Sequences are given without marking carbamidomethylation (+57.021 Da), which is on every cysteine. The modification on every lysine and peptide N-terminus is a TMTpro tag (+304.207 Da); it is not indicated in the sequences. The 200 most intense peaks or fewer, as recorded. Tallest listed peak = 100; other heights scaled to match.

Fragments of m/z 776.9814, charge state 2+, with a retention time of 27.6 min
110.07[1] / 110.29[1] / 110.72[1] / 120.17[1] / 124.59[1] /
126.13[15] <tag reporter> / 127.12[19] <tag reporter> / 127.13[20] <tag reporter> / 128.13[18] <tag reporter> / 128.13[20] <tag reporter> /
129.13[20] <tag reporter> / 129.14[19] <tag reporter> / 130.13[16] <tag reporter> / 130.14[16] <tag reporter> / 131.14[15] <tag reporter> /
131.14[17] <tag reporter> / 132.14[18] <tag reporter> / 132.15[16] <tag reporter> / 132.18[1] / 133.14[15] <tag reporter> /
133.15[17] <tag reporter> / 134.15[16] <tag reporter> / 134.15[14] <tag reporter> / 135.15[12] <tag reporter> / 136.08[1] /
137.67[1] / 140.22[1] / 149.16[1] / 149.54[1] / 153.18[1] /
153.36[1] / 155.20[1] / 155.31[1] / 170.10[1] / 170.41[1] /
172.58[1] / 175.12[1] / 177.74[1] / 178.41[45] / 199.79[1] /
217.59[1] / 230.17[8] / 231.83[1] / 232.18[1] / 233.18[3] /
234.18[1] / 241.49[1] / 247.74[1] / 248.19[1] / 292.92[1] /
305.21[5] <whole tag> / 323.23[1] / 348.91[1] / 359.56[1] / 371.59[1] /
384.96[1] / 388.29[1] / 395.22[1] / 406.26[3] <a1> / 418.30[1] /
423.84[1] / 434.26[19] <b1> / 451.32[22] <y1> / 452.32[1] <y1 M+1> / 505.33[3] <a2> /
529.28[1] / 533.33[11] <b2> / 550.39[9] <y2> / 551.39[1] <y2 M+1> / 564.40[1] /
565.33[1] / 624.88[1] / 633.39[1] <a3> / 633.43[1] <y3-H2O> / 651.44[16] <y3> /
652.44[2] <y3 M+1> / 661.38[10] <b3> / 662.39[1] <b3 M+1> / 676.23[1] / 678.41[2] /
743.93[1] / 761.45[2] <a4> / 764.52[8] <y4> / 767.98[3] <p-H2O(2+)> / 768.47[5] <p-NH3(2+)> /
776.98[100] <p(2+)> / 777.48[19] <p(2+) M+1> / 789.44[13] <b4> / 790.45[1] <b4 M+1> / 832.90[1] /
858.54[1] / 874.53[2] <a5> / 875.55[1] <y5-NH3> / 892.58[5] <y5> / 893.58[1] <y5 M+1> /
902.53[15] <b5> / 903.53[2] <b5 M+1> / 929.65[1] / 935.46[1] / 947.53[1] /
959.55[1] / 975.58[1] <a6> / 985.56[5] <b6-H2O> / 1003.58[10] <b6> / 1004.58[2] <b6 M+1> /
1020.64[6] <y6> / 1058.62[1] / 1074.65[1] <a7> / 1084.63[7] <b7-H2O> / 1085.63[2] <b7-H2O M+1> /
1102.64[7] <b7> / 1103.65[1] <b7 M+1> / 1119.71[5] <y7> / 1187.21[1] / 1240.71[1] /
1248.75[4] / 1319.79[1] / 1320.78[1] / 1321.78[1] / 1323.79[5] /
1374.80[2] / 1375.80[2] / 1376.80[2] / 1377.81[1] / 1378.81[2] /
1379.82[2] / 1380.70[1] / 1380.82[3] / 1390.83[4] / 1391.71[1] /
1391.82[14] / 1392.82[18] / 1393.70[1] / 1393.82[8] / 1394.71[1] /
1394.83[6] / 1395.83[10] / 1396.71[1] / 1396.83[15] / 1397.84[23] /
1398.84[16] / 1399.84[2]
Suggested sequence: EVQQLTVK
Probability: 99%
Next best: -
Elemental formula: C57[13C]14H123N13[15N]4O20; Calculated mass: 1551.9481 Da; Precursor mass error: +0.1 ppm; Explained intensity: 72%; Backbone bonds with an ion: 7 of 7; From protein: DNA topoisomerase 2-binding protein 1 (TOPBP1, Q92547); Location: 217-224; Measured neutral mass: 1551.948 Da; Order not fixed by the main ion series: none

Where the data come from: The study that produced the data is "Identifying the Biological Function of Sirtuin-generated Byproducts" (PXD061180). The analysed material came from Homo sapiens. The sample: strain: HCT116; material: cell lysate; extract: soluble fraction after 48-58 °C heat gradient; multiplexed treatments: water control, O-acetyl-ADP-ribose, ADP-ribose, nicotinamide, NAD, AMP (1 mM each). Protease for the digest: trypsin. For these measurements the instrument was Orbitrap Fusion Lumos and fragmentation was done by HCD.